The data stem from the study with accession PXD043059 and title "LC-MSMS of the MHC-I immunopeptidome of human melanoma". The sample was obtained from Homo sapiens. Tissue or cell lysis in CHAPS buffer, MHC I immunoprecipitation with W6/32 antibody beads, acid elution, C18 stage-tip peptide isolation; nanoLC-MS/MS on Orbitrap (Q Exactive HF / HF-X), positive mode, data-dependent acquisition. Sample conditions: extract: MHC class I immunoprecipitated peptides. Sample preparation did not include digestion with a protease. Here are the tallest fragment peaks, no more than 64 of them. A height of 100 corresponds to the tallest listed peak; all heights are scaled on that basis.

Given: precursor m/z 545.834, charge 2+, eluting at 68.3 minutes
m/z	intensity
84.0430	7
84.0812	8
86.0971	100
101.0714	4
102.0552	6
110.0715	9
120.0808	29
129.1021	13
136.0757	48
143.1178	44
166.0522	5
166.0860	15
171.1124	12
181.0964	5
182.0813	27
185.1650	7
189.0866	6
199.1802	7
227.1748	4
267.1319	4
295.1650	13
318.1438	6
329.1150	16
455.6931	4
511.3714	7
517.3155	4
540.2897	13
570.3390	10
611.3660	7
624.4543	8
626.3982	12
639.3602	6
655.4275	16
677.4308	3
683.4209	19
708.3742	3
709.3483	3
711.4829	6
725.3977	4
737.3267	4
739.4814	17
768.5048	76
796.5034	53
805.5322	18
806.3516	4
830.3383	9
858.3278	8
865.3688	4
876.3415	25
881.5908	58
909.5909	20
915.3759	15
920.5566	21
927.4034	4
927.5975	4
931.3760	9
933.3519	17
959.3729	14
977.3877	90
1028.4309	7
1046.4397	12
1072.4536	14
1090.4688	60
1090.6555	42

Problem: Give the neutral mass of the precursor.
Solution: 1089.653 Da, the result of (m/z minus 1.00728) times 2.

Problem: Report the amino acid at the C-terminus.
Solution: It is tyrosine (Y).

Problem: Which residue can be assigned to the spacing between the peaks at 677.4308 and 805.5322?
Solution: The interval measures 128.1014 and matches lysine (K), residue mass 128.0950.

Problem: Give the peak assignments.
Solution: 182.0813 (y1); 295.1650 (y2); 677.4308 (y5); 805.5322 (y6); 920.5566 (y7); 517.3155 (y8^2+); 171.1124 (b2); 570.3390 (b5); 683.4209 (b6); 796.5034 (b7); 909.5909 (b8); 143.1178 (a2); 655.4275 (a6); 768.5048 (a7); 881.5908 (a8); 1090.6555 (precursor); 511.3714 (internal KRII); 84.0812 (imm. K-NH3); 86.0971 (imm. L/I); 136.0757 (imm. Y)

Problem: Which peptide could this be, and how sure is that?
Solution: GLDKRIILY [99%]